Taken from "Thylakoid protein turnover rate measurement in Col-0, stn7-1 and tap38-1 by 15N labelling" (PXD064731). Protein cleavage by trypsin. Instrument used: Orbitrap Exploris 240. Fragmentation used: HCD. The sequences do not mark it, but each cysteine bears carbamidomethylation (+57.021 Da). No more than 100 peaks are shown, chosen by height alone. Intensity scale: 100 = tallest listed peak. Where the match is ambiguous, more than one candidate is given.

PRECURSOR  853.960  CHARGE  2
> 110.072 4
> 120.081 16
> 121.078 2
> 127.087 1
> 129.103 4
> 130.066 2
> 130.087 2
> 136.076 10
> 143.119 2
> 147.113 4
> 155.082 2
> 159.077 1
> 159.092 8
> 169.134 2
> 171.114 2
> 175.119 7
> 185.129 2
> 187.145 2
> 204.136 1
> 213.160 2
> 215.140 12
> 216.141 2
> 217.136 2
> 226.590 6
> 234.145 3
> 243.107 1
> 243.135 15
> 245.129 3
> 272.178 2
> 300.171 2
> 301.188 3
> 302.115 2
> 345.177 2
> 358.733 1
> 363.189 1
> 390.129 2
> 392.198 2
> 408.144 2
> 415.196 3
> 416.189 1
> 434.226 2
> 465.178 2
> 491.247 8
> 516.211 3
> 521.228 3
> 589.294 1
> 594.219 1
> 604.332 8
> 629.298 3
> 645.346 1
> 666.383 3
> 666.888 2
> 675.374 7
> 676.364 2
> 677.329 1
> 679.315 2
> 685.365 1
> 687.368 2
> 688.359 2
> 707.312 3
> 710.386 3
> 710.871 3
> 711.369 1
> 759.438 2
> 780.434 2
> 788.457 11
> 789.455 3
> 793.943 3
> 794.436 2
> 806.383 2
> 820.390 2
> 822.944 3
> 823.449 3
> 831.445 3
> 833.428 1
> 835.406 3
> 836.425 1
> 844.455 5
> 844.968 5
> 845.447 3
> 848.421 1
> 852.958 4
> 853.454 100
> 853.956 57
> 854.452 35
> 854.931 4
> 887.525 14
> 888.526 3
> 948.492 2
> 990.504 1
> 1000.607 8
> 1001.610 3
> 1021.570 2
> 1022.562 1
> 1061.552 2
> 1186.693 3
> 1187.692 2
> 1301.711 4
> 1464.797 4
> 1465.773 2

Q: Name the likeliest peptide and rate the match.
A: IEYDWLVLALGAESK
Estimated probability: 99%
Not ruled out: none in contention

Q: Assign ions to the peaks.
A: [(129.103, "y1-H2O+"), (130.087, "y1-NH3+"), (136.076, "imm. Y"), (143.119, "int LG-CO"), (147.113, "y1+"), (159.092, "imm. W"), (171.114, "int LG"), (185.129, "int LA"), (213.160, "int LV"), (215.140, "a2+"), (216.141, "a2+ M+1"), (234.145, "y2+"), (243.135, "b2+"), (272.178, "int WL-CO"), (300.171, "int WL"), (302.115, "int DW"), (345.177, "y3-H2O+"), (363.189, "y3+"), (390.129, "int EYD-H2O"), (408.144, "int EYD"), (434.226, "y4+"), (465.178, "int YDW"), (491.247, "y5+"), (521.228, "b4+"), (594.219, "int EYDW"), (604.332, "y6+"), (675.374, "y7+"), (679.315, "a5+"), (707.312, "b5+"), (788.457, "y8+"), (789.455, "y8+ M+1"), (820.390, "b6+"), (845.447, "precursor-NH3++"), (853.956, "precursor++"), (854.452, "precursor++ M+1"), (887.525, "y9+"), (888.526, "y9+ M+1"), (1000.607, "y10+"), (1001.610, "y10+ M+1"), (1186.693, "y11+"), (1187.692, "y11+ M+1"), (1301.711, "y12+"), (1464.797, "y13+")]

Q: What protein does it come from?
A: Alternative NAD(P)H-ubiquinone oxidoreductase C1, chloroplastic/mitochondrial (NDC1, Q8GXR9), residues 191 to 205 (other genes whose proteins hold it: 1).

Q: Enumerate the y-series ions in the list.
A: y1, y2, y3, y4, y5, y6, y7, y8, y9, y10, y11, y12 and y13.

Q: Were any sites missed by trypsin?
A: Count: 0.

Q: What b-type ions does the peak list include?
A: b2, b4, b5 and b6.